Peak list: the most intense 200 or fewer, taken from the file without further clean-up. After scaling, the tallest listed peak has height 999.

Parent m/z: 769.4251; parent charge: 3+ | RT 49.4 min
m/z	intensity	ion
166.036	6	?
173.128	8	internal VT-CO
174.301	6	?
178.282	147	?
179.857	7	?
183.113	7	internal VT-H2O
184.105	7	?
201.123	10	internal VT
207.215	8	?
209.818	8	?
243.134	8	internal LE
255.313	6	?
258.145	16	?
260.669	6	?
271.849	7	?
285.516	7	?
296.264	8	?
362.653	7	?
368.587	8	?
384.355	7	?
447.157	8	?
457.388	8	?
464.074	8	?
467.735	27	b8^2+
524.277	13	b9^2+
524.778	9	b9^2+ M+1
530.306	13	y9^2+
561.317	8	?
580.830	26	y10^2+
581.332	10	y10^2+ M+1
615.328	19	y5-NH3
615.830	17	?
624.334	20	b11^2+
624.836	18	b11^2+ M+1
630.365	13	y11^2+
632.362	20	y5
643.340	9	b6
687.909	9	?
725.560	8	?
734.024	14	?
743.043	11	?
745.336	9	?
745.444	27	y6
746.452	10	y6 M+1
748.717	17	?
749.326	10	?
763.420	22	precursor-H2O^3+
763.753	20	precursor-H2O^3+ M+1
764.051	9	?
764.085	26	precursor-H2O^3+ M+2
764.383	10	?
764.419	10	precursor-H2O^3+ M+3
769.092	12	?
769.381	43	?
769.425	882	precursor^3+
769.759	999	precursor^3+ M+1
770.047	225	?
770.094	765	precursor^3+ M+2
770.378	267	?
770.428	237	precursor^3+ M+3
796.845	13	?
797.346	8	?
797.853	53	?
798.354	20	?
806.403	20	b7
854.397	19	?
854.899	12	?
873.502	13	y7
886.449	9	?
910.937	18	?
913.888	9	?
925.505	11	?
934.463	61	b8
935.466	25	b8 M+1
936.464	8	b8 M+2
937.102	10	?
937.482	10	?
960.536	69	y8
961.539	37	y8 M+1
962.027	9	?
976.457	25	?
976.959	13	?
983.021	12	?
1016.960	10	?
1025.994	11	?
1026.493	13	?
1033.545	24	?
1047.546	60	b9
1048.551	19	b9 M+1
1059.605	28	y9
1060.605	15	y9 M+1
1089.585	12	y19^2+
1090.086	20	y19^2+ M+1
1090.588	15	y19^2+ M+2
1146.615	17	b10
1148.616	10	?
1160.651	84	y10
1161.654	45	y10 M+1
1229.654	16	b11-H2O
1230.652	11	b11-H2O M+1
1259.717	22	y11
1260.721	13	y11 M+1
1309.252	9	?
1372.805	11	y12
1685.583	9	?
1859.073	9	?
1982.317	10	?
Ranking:
1. KLTDQGYQLVTVSQLEEVKK [almost certain]
PTMs: none
Cleavages seen: 11 of 19
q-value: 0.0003
Protein: Peptidoglycan-N-acetylmuramic acid deacetylase PdaC (pdaC, O34798)
Position in protein: 443-462
Organism: Bacillus subtilis

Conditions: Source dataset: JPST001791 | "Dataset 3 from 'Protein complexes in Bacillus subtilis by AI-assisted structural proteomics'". Sampled organism(s): Bacillus subtilis subsp. subtilis str. 168. Conditions of this sample: strain: 168; material: cells, soluble proteome; treatment: in-cell crosslinking with DSSO; extract: crosslinked peptides enriched by cation exchange and size exclusion chromatography. Proteolysis: trypsin. Spectra from Orbitrap Fusion Lumos.